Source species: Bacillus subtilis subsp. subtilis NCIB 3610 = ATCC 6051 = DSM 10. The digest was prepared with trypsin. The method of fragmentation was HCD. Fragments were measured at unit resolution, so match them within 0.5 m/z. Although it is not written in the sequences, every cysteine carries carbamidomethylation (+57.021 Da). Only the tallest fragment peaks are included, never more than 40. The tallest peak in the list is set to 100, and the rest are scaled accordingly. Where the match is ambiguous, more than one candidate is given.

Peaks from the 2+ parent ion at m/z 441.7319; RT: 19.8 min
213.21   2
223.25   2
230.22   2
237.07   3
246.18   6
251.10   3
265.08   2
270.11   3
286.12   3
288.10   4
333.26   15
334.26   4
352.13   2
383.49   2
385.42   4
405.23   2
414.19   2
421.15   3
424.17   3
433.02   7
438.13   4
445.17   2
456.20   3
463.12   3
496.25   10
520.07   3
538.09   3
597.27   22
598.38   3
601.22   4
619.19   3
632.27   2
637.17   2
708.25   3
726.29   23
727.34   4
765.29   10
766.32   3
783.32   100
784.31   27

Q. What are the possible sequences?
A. VGETYSVK (99%)

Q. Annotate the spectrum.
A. y2 at 246.18, b3 at 286.12, y3 at 333.26, y4 at 496.25, y5 at 597.27, y5 iso1 at 598.38, b6-H2O at 619.19, b6 at 637.17, y6 at 726.29, y6 iso1 at 727.34, y7-H2O at 765.29, y7 at 783.32, y7 iso1 at 784.31

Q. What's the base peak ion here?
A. The peak at m/z 783.32 belongs to y7, i.e. the last 7 residues (GETYSVK), charge 1+.

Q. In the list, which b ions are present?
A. b3 and b6.

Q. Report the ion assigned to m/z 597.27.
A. m/z 597.27 represents y5, namely the last 5 residues (TYSVK), charge 1+.

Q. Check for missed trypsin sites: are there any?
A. The peptide contains none.